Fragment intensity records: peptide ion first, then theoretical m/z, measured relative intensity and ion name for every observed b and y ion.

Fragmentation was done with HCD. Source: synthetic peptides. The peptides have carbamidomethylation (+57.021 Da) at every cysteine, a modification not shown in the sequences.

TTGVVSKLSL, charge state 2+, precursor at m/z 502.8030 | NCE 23
```text
(132.102, 123) = y1
(203.103, 601) = b2
(219.134, 134) = y2
(260.124, 140) = b3
(323.710, 18) = y6^2
(359.193, 279) = b4
(373.245, 10) = y7^2
(401.755, 19) = y8^2
(437.256, 42) = b9^2
(452.279, 81) = y9^2
(458.261, 82) = b5
(460.313, 58) = y4
(545.293, 10) = b6
(547.345, 342) = y5
(646.413, 778) = y6
(673.388, 22) = b7
(745.482, 95) = y7
(786.472, 108) = b8
(802.503, 1000) = y8
(873.504, 83) = b9
(903.551, 27) = y9
```

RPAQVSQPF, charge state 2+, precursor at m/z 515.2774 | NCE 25
```text
(166.086, 22) = y1
(227.132, 4) = b4^2
(254.161, 12) = b2
(263.139, 1000) = y2
(276.666, 13) = b5^2
(320.182, 15) = b6^2
(325.198, 6) = b3
(384.212, 34) = b7^2
(391.198, 9) = y3
(432.738, 31) = b8^2
(453.257, 39) = b4
(478.230, 4) = y4
(552.325, 73) = b5
(577.298, 2) = y5
(639.357, 54) = b6
(705.357, 1) = y6
(767.416, 629) = b7
(776.394, 1) = y7
```

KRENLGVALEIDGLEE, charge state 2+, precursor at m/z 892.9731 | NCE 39
```text
(148.060, 591) = y1
(277.103, 142) = y2
(285.203, 108) = b2
(390.187, 79) = y3
(414.246, 142) = b3
(434.754, 460) = b8^2
(491.296, 270) = b9^2
(528.289, 109) = b4
(555.817, 309) = b10^2
(641.373, 169) = b5
(698.383, 508) = b13^2
(698.394, 508) = b6
(797.463, 467) = b7
(868.500, 863) = b8
(981.584, 369) = b9
(1110.627, 1000) = b10
(1223.711, 105) = b11
(1338.738, 259) = b12
(1395.759, 126) = b13
```